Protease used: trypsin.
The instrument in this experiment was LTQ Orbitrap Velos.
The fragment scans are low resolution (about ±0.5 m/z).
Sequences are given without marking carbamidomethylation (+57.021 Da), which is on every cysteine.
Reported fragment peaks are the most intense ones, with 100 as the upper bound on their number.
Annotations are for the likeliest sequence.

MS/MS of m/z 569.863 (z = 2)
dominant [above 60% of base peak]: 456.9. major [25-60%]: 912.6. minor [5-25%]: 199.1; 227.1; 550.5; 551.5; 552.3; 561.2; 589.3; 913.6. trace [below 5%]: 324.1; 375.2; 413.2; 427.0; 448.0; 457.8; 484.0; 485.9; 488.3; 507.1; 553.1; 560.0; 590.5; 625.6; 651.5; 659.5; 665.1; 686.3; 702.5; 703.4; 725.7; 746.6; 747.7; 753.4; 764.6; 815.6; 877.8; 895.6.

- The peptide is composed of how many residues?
  10 residues long.

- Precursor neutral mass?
  Take the m/z, subtract 1.00728, multiply what remains by 2, and you get 1137.711 Da.

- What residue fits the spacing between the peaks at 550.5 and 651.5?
  A gap of 101.0 fits threonine (T), residue mass 101.0.

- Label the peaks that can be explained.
  375.2 y3 +NNK, 488.3 y4 +I, 589.3 y5 +T, 702.5 y6 +L, 912.6 y8 +PL, 456.9 y8^2, 227.1 b2 +LL, 550.5 b5 +PLL, 651.5 b6 +T, 448.0 y8-H2O^2, 746.6 b7-H2O, 199.1 a2, 590.5 y5 isotope, 703.4 y6 isotope, 913.6 y8 isotope

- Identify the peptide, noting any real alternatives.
  LLPLLTINNK
Conf.: secure

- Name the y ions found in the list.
  y3, y4, y5, y6 and y8.

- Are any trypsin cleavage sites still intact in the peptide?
  Zero.

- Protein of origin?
  NAD(P)H-quinone oxidoreductase subunit 5, chloroplastic (ndhF, A4GYW4, Populus trichocarpa), residues 495 to 504; the same sequence is also encoded elsewhere (other genes: 3).

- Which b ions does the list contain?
  b2, b5 and b6.